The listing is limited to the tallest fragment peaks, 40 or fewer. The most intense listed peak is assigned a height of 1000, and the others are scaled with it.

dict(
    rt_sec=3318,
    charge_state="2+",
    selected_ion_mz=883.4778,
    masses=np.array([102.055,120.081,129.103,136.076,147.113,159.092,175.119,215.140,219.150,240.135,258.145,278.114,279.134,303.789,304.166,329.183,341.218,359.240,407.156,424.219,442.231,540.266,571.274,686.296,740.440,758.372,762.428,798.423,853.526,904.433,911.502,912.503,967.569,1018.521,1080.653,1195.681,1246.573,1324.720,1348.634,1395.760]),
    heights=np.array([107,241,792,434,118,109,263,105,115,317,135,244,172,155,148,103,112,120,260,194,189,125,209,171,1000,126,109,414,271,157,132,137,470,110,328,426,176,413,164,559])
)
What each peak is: 740.440 [y7] | 1395.760 [y13] | 967.569 [y9] | 1195.681 [y11] | 1324.720 [y12] | 1080.653 [y10] | 240.135 [int. EK-H2O] | 853.526 [y8] | 175.119 [y1] | 571.274 [b5] | 424.219 [b4-H2O] | 442.231 [b4] | 686.296 [b6] | 258.145 [int. EK] | 359.240 [y3] | 341.218 [int. LNL] | 762.428 [y14++] | 102.055 [Imm-E] | 329.183 [int. EKA]
Putative peptide: [Acetyl]-AEKAEDLNLPNAVIAR (very strong)
Mods: acetylation on the N-terminus; Calculated monoisotopic mass: 1764.9370 Da; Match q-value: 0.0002; Source protein: DNA polymerase epsilon subunit 3 (LOC116304953, A0A6P8IX46); Position in protein: 2-17; Measured neutral mass: 1764.941 Da; Order not shown by the fragments: A1-E2, P10-V13, I14-A15

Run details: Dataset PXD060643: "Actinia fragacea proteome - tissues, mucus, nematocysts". Biological source: Actinia fragacea. Sample conditions: extract: SDT buffer protein extract, trypsin digest. Proteolysis: trypsin. The instrument was Q Exactive HF, and the fragmentation method was HCD.